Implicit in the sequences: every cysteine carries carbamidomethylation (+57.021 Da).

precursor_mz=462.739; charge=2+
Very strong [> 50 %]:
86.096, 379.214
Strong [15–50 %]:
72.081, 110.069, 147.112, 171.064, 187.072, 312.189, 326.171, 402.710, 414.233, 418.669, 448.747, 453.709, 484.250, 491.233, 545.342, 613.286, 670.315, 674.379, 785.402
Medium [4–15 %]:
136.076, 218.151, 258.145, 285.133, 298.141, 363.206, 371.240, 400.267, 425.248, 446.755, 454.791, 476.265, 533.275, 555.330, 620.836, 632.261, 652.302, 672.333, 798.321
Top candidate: [Formyl]-LIGEHEAK
Match confidence: strong
Modified residues: formylation on the N-terminus
Formula: C40H65N11O14
Intensity explained: 34%
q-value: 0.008
Order not fixed by the main ion series: L1-I2, H5-E6
Peak labels: 147.112 y1+; 218.151 y2+; 484.250 y4+; 613.286 y5+; 670.315 y6+; 312.189 b3+; 298.141 y5-H2O++; 652.302 y6-H2O+; 86.096 L/I immonium; 110.069 H immonium

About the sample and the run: Enzyme used for proteolysis: trypsin. MS2 fragmentation method: CID.